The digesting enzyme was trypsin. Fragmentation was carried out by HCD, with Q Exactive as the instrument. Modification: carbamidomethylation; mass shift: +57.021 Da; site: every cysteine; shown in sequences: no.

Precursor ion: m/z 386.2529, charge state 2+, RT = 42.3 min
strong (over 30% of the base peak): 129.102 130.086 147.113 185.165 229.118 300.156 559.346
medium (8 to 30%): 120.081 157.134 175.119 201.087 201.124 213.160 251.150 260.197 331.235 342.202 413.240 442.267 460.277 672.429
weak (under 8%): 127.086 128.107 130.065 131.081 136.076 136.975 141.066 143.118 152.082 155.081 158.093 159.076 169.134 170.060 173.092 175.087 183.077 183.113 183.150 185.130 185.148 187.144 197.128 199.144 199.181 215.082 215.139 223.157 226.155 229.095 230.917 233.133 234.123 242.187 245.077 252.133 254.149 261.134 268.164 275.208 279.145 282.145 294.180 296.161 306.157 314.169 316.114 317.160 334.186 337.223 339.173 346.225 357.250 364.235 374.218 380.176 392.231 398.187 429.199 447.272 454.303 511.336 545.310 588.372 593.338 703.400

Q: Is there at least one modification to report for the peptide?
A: None.

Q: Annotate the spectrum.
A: 185.165 a2 | 300.156 internal-VEA | 229.118 internal-VE | 147.113 y1 | 129.102 y1-H2O | 559.346 y5 | 130.086 y1-NH3 | 213.160 b2 | 331.235 y3 | 260.197 y2 | 157.134 internal-AI-CO | 460.277 y4 | 413.240 internal-IVEA | 201.124 internal-VE-CO | 672.429 y6 | 342.202 internal-IVE | 201.087 internal-EA | 442.267 y4-H2O | 242.187 y2-H2O | 185.130 internal-AI | 314.169 internal-EAI | 282.145 internal-VEA-H2O | 183.077 internal-EA-H2O | 173.092 internal-EA-CO | 296.161 internal-EAI-H2O

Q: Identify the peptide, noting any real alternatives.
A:
- VIVEAIK - 0.99